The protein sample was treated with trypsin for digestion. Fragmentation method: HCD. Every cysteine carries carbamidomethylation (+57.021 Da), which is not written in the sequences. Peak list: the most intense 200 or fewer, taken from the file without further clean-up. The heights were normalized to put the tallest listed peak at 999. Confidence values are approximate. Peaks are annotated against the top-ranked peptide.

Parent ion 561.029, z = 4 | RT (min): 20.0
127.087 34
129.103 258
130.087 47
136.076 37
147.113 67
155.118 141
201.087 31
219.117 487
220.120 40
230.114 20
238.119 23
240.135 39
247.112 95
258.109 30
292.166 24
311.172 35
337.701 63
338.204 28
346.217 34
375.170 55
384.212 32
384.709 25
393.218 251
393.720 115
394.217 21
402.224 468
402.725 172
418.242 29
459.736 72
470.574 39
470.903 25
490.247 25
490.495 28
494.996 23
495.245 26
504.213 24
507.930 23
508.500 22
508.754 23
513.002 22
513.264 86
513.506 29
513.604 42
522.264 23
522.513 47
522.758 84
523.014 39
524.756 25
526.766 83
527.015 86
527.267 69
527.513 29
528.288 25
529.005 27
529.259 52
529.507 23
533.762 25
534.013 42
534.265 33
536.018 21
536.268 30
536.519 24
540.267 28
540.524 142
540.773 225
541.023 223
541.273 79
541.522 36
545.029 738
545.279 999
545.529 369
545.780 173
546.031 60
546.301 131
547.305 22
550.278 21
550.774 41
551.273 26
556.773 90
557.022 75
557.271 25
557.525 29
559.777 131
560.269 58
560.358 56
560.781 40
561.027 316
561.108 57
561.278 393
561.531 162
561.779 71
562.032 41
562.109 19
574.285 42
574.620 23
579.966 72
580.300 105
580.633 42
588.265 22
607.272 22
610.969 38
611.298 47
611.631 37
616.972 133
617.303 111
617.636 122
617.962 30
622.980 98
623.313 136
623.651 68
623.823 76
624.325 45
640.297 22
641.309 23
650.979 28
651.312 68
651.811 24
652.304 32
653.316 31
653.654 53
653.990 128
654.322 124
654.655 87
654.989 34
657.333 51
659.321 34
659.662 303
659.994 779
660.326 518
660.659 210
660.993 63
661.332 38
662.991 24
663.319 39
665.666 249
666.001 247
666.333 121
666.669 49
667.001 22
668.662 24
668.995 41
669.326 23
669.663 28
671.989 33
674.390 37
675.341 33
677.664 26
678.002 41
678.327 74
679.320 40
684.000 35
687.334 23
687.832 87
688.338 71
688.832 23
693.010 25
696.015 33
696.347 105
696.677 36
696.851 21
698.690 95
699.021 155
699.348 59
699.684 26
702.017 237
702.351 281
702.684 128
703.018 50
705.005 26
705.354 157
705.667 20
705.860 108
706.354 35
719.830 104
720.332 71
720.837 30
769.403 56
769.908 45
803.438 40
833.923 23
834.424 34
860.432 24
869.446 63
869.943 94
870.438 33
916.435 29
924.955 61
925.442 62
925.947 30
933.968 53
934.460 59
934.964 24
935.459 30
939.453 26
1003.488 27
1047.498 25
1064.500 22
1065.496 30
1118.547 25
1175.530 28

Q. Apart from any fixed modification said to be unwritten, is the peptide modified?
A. Modified: yes (oxidation on M1).

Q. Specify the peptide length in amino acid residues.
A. 18 residues in total.

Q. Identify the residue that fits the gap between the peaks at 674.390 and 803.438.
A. The peaks are 129.048 apart, matching glutamate (E) with residue mass 129.043.

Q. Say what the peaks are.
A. 129.103: y1-H2O, 130.087: y1-NH3, 136.076: imm. Y, 147.113: y1, 219.117: a2, 220.120: a2 isotope, 247.112: b2, 311.172: b3-CH4SO, 337.701: y5^2+, 338.204: y5^2+ isotope, 375.170: b3, 393.218: y6-H2O^2+, 393.720: y6-H2O^2+ isotope, 402.224: y6^2+, 402.725: y6^2+ isotope, 418.242: y3, 459.736: y7^2+, 470.574: y11^3+, 504.213: b4, 528.288: y4-H2O, 545.029: p-CH4SO^4+, 545.279: p-CH4SO^4+ isotope, 545.529: p-CH4SO^4+ 2nd isotope, 545.780: p-CH4SO^4+ 3rd isotope, 546.301: y4, 547.305: y4 isotope, 550.774: y9-H2O^2+, 551.273: y9-H2O^2+ isotope, 556.773: p-NH3^4+, 557.022: p-NH3^4+ isotope, 557.271: p-NH3^4+ 2nd isotope, 557.525: p-NH3^4+ 3rd isotope, 561.027: p^4+, 561.278: p^4+ isotope, 561.531: p^4+ 2nd isotope, 561.779: p^4+ 3rd isotope, 579.966: y14^3+, 580.300: y14^3+ isotope, 580.633: y14^3+ 2nd isotope, 622.980: y15^3+, 623.313: y15^3+ isotope, 623.651: y15^3+ 2nd isotope, 623.823: y10^2+, 624.325: y10^2+ isotope, 640.297: b6-CH4SO, 653.316: b11-H2O^2+, 665.666: y16^3+, 666.001: y16^3+ isotope, 666.333: y16^3+ 2nd isotope, 666.669: y16^3+ 3rd isotope, 674.390: y5, 696.347: y11-H2O^2+, 696.851: y11-H2O^2+ isotope, 698.690: y17^3+, 699.021: y17^3+ isotope, 705.354: y11^2+, 705.860: y11^2+ isotope, 719.830: b12^2+, 720.332: b12^2+ isotope, 720.837: b12^2+ 2nd isotope, 769.403: y12^2+, 769.908: y12^2+ isotope, 803.438: y6, 833.923: y13^2+, 834.424: y13^2+ isotope, 860.432: y14-H2O^2+, 869.446: y14^2+, 869.943: y14^2+ isotope, 870.438: y14^2+ 2nd isotope, 924.955: y15-H2O^2+, 925.442: y15-NH3^2+, 925.947: y15-NH3^2+ isotope, 933.968: y15^2+, 1047.498: y8, 1118.547: y9

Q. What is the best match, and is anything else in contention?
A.
1. M[Oxidation]VQEAEKYKAEDEKQRDK 99%

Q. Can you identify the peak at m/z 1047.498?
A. For m/z 1047.498, the assignment is y8: the last 8 residues (EDEKQRDK), charge 1+.

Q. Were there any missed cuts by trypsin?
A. Cleavage was missed after K7, K9, K14 and R16, for a total of 4.

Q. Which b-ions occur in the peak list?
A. b2, b3, b4 and b12.

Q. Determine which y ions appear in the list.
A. y1, y3, y4, y5, y6, y7, y8, y9, y10, y11, y12, y13, y14, y15, y16 and y17.